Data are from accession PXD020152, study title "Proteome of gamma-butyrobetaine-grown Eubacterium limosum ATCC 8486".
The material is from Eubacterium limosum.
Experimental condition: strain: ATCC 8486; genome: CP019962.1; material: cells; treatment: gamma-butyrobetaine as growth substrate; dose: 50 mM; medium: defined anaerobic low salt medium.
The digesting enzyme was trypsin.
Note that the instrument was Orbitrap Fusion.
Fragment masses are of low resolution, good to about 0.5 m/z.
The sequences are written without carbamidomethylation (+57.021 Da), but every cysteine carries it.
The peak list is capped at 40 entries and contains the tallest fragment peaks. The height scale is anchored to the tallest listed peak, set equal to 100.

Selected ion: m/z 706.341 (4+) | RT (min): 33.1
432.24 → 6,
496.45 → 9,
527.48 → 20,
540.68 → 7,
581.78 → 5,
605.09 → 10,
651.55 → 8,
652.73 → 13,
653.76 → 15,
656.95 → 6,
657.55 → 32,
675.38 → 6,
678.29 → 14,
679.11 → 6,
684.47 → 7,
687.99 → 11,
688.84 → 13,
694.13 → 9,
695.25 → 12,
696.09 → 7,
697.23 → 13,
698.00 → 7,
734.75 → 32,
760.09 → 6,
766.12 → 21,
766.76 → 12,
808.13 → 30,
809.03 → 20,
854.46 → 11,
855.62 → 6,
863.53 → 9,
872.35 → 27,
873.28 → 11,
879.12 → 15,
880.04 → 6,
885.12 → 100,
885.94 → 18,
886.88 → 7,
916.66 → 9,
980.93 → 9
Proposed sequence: AVDKIPDDPEQFYAEIKPELDM(ox)DK
How sure: 0.99
Alternative assignments: none
Modified residues: oxidation on M22 | Elemental formula: C125H192N28O44S | Calculated mass: 2821.3368 Da | Bond coverage: 9 of 23 | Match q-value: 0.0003 | Stretches of unproven order: A1-V2, D3-I5, P6-D8, P9-E10, A14-I16, P18-K24
Assignments: 432.24: y7^2 | 496.45: y8^2 | 527.48: b5 | 605.09: b11^2 | 734.75: y12^2 | 760.09: b13^2 | 808.13: y13^2 | 854.46: b8 | 855.62: b8 13C | 863.53: y7 | 872.35: y14^2 | 885.12: y22^3 | 916.66: b16^2 | 980.93: b17^2